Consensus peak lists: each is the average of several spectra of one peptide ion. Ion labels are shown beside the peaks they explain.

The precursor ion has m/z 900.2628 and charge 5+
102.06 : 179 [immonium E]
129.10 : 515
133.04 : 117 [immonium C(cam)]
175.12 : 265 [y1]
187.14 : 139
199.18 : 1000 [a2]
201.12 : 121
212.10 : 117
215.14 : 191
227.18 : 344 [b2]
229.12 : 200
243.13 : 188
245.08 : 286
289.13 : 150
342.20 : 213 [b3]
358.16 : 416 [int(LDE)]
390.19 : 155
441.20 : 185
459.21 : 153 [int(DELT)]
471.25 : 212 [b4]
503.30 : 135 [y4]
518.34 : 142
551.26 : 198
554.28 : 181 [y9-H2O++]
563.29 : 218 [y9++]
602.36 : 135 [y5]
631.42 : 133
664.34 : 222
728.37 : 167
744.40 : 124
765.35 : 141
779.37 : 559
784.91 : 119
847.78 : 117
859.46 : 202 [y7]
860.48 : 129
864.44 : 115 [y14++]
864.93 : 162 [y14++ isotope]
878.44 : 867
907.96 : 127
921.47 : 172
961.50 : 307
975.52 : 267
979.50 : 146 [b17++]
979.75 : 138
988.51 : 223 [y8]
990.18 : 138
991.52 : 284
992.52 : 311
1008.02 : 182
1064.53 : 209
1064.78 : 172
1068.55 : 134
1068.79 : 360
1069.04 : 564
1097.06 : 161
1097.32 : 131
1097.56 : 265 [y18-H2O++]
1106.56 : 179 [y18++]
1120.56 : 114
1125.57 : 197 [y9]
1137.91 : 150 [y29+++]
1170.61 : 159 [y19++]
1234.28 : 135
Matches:
1) ILDELTLC[Carbamidomethyl]KSDLEAQVESLKEELLC[Carbamidomethyl]LKSNHEQEVNTLR | 0.90
PTMs: carbamidomethylation on C8 and carbamidomethylation on C25 | Formula: C191H322N52O68S2 | Explained intensity: 37% | Bonds covered: 14 of 37 | Protein match: Keratin, type I cuticular Ha1 (KRT31, Q15323) | Location: 165-202 | Order not shown by the fragments: L5-K9, S10-E17, S18-L19, E21-L24, C25-N29, Q32-E33, N35-L37

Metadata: The sample was sourced from Homo sapiens. Method used for fragmentation: HCD.